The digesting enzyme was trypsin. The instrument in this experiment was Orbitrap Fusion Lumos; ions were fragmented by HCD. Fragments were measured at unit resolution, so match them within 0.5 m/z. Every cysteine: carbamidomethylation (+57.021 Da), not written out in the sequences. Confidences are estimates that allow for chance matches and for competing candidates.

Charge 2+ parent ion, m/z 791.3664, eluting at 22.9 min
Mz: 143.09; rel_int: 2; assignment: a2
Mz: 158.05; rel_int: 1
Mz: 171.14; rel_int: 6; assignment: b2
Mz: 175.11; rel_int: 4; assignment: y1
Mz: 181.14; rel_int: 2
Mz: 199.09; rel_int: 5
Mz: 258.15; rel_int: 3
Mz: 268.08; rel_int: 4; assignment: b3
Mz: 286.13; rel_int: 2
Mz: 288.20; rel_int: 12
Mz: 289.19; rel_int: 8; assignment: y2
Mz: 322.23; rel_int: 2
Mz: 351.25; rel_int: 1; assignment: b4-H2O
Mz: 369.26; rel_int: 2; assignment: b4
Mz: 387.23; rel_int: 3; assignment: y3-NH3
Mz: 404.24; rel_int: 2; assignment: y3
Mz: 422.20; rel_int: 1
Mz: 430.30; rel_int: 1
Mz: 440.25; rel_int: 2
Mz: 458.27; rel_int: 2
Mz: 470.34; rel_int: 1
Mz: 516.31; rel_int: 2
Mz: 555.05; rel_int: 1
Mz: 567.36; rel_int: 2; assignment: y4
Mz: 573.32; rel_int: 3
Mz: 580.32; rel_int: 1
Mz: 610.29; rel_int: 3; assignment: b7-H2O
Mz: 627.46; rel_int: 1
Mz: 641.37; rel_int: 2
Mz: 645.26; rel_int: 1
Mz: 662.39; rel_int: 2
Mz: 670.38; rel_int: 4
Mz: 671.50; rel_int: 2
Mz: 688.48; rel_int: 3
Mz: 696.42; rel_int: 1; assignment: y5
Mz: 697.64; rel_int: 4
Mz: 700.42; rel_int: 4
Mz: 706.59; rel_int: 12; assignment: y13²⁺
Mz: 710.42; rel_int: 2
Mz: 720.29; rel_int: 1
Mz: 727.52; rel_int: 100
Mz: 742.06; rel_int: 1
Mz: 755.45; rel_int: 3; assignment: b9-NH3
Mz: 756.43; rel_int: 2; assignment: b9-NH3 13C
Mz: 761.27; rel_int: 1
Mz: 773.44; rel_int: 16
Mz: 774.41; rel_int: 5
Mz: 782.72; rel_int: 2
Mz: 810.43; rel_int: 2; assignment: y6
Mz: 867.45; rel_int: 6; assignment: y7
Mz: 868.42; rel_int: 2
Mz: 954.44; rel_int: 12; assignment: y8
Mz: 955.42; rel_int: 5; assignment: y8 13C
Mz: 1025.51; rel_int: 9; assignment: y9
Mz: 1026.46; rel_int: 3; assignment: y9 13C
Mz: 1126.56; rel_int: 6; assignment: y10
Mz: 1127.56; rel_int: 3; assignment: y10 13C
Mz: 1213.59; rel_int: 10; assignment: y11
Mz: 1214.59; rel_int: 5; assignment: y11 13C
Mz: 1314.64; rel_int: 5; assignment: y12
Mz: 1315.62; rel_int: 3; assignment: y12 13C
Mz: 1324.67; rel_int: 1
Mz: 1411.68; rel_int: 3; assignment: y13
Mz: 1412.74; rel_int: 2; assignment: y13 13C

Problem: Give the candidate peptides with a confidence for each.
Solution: VAPTSTASGNEYDNR
Match probability: 0.99

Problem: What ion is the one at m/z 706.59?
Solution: It is y13²⁺ at m/z 706.59: the last 13 residues (PTSTASGNEYDNR), charge 2+.